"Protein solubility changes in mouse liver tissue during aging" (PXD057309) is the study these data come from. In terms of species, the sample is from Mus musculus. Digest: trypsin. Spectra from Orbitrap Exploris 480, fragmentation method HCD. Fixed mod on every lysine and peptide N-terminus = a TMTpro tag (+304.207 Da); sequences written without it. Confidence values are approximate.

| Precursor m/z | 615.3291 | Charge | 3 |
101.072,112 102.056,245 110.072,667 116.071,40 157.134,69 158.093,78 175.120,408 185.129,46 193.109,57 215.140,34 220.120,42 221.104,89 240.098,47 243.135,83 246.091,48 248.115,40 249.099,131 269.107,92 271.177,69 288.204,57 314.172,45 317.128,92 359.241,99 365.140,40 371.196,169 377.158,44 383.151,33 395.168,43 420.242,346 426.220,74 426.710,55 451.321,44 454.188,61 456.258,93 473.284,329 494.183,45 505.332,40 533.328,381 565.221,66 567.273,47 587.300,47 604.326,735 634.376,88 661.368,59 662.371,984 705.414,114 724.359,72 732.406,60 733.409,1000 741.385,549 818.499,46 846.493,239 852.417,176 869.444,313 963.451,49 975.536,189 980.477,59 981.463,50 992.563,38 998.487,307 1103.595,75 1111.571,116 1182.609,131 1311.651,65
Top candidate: DLEALEQHMNALR - high, 99%
Modified residues: only the fixed ones; Molecular formula: C72[13C]7H131N21[15N]2O25S; Mass error: +3.9 ppm; Share of listed intensity explained: 90%; Backbone bonds with an ion: 12 of 12; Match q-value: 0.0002; Measured neutral mass: 1842.965 Da
Fragment matches: 101.072 immonium Q; 102.056 immonium E; 110.072 immonium H; 157.134 internal AL-CO; 158.093 y1-NH3; 175.120 y1; 185.129 internal AL; 215.140 internal LE-CO; 243.135 internal LE; 246.091 internal MN; 269.107 internal HM; 271.177 y2-NH3; 288.204 y2; 314.172 internal LEA; 317.128 internal MNA; 359.241 y3; 371.196 y6++; 377.158 internal EQH-H2O; 383.151 internal HMN; 395.168 internal EQH; 420.242 b1; 426.710 y7-NH3++; 454.188 internal HMNA; 456.258 y4-NH3; 473.284 y4; 505.332 a2; 533.328 b2; 587.300 y5-NH3; 604.326 y5; 634.376 a3; 662.371 b3; 705.414 a4; 724.359 y6-NH3; 733.409 b4; 741.385 y6; 818.499 a5; 846.493 b5; 852.417 y7-NH3; 869.444 y7; 975.536 b6; 980.477 y8-H2O; 981.463 y8-NH3; 998.487 y8; 1103.595 b7; 1111.571 y9; 1182.609 y10; 1311.651 y11